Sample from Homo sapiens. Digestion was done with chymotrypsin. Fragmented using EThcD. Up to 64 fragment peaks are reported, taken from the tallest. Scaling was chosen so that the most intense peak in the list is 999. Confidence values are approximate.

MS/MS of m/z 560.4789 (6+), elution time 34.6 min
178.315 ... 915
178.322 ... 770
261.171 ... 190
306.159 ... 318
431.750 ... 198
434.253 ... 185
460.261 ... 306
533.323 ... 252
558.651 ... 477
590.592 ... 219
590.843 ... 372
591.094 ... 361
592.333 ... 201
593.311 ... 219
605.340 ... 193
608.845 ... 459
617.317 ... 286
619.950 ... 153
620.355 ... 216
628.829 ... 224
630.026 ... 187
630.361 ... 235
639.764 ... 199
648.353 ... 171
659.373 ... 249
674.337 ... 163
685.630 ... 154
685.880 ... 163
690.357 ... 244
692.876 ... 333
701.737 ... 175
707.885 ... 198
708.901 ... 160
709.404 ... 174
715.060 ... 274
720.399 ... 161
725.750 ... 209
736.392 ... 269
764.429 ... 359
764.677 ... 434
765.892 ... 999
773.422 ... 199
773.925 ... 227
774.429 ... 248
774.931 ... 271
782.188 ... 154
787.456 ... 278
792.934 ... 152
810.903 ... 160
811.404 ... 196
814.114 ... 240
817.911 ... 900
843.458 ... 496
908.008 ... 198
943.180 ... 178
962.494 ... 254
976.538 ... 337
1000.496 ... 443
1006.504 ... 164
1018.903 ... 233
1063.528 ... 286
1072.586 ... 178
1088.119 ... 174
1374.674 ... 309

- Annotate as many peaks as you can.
  306.159 c2, 431.750 c7++, 434.253 c3, 460.261 c8++, 533.323 c4, 558.651 c15+++, 592.333 c16+++, 593.311 z10++, 605.340 z16+++, 608.845 c11++, 620.355 c5, 628.829 z11++, 630.026 c17+++, 630.361 c17+++ isotope, 648.353 z17+++, 692.876 z12++, 701.737 c19+++, 708.901 c13++, 709.404 c13++ isotope, 715.060 z19+++, 720.399 y19+++, 736.392 z13++, 773.422 c14++, 773.925 c14++ isotope, 774.429 c14++ 2nd isotope, 774.931 c14++ 3rd isotope, 792.934 z14++, 814.114 z22+++, 843.458 z15++, 1000.496 z8

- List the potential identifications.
  KC[Carbamidomethyl]KVSNKGLPSSIEKTISKAKGQPREPQVY, 0.99